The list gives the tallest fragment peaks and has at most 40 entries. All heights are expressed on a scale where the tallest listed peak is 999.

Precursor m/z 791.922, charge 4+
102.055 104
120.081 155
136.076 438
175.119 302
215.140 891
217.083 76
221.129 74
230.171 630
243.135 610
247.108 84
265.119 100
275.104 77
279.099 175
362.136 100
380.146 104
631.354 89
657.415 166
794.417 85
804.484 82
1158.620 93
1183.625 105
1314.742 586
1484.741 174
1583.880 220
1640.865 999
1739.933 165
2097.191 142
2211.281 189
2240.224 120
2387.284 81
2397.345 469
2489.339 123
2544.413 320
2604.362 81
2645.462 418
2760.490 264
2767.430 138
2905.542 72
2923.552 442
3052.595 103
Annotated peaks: 175.12 [y1 +R], 631.35 [y6], 794.42 [y7 +Y], 1314.74 [y9 +K[+229.1629]Y], 1640.87 [y12 +PND], 1739.93 [y13 +V], 2097.19 [y14 +K[+229.1629]], 243.14 [b2 +IE], 2905.54 [y21-NH3], 215.14 [a2], 217.08 [DT internal], 279.10 [YD internal], 362.14 [YDT-H2O internal], 380.15 [YDT internal], 657.42 [GELK[+229.1629] internal], 102.06 [E immonium], 120.08 [F immonium], 136.08 [Y immonium], 230.17 [whole tag]
Call: IEYDTFGELK[+229.1629]VPNDK[+229.1629]YYGAQTVR (90%)
Modifications: a TMT 6/10/11-plex tag on K10 and a TMT 6/10/11-plex tag on K15 | Elemental formula: C139[13C]8H224N32[15N]2O43 | Intensity explained: 61% | Cleavages seen: 8 of 22 | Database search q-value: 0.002 | Protein match: Fumarate hydratase, mitochondrial (FH, P07954) | Position in protein: 52-74 | Organism: Homo sapiens

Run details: The analysed material came from Homo sapiens. Recorded for this sample: strain: iPSC line with NKX2-1 GFP and SFTPC tdTomato reporters; material: iPSC-derived alveolar epithelial type 2 cells; genotype: doxycycline-inducible KRAS G12D in AAVS1; extract: whole proteome; tmt mix: doxycycline vs vehicle. Digestion: trypsin. Instrument of acquisition: Q Exactive HF-X. Fragments with a clear isotope pattern were recalculated as singly charged ions.